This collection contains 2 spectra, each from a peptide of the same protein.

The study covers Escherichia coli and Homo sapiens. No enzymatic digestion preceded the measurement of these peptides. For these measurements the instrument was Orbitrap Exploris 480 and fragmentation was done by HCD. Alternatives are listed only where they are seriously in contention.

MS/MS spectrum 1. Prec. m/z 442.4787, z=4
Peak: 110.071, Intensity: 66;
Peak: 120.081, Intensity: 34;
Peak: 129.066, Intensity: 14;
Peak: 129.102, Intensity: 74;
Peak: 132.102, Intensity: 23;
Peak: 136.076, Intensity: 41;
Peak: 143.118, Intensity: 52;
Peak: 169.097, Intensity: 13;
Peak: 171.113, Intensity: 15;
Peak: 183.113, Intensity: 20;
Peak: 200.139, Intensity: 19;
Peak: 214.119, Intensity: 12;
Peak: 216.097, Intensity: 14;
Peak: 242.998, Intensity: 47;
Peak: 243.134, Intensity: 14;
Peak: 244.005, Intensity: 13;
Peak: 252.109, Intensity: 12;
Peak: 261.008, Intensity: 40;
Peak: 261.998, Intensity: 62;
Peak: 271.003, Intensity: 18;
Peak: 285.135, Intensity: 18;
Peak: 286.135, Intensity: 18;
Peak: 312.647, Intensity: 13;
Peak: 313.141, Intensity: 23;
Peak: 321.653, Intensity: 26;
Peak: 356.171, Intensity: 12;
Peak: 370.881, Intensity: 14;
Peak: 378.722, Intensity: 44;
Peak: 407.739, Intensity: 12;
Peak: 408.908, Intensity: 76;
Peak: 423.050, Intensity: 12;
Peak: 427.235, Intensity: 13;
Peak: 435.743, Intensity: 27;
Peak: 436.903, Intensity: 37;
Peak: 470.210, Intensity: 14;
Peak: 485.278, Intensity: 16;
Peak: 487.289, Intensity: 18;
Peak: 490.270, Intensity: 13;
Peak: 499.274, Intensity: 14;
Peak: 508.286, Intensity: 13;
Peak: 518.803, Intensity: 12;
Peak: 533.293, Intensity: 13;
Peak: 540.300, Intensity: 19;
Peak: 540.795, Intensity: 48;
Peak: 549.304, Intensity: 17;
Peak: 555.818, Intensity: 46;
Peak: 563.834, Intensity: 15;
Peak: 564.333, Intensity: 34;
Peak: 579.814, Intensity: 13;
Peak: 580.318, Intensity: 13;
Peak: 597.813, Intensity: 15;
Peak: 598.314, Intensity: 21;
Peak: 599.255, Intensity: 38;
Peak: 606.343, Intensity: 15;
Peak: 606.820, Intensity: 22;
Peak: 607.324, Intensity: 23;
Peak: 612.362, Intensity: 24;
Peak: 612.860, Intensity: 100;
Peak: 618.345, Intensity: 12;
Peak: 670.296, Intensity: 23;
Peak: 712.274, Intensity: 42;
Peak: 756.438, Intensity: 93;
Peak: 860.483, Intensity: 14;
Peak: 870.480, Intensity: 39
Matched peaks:
y1 +L 132.10
y6 756.44
y6++ 378.72
y7 +N 870.48
y7++ 435.74
y8++ +V 485.28
y9++ +Q 549.30
b3 +AFH 356.17
b4 +N 470.21
b5 +E 599.26
b6 +A 670.30
y7-NH3++ 427.24
y9-H2O++ 540.30
y9-NH3++ 540.80
imm(H) 110.07
imm(F) 120.08
Candidate peptides:
1. AFHNEAQVNPERKNL [99%]

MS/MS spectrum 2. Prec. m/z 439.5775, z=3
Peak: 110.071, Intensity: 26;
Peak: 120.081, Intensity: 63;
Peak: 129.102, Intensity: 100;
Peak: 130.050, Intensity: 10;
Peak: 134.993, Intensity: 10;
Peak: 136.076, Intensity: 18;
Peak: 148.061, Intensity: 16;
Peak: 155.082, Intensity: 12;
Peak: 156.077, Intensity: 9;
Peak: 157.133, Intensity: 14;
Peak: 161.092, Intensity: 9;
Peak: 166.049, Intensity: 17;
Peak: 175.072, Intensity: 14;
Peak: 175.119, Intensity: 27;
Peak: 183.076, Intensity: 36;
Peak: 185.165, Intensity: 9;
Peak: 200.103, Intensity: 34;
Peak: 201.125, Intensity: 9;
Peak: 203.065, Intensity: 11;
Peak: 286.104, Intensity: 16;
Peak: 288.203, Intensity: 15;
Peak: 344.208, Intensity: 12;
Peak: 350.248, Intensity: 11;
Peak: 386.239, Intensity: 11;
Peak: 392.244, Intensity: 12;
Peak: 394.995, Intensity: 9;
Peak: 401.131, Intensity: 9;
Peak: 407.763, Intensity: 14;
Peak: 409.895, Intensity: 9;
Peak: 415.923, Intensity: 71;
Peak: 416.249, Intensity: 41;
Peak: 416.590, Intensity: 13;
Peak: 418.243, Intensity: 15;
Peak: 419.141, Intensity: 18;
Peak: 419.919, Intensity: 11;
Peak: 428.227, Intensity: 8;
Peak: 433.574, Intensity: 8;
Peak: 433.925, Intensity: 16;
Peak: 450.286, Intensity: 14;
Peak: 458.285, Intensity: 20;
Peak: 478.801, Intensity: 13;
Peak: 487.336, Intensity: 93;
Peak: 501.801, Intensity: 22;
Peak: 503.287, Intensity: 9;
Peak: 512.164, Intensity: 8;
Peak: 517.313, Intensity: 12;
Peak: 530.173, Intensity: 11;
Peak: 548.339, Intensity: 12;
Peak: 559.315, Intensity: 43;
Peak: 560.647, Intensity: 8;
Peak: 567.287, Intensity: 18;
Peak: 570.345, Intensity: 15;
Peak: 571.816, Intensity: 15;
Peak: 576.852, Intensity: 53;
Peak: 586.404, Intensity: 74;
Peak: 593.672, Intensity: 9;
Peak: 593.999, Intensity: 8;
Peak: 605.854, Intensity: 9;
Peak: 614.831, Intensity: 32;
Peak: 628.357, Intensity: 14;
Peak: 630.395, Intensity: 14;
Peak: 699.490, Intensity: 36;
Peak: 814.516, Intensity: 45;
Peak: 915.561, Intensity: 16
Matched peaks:
y1 +R 175.12
y2 +L 288.20
y4 +AK 487.34
y5 +V 586.40
y6 +L 699.49
y6++ 350.25
y7 +D 814.52
y7++ 407.76
y8 +T 915.56
y8++ 458.29
y9++ +S 501.80
y10++ +D 559.32
b2 +AQ 200.10
y11-NH3++ 614.83
b2-NH3 183.08
prec-H2O+++ 433.57
int. DSTD 419.14
Candidate peptides:
1. AQDSTDLVAKLR [99%]

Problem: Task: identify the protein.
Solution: T-complex protein 1 subunit alpha (TCP1, P17987, Homo sapiens).

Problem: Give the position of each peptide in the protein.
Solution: AQDSTDLVAKLR (457-468), AFHNEAQVNPERKNL (469-483).

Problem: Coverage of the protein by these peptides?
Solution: 27 of its 556 residues (5%).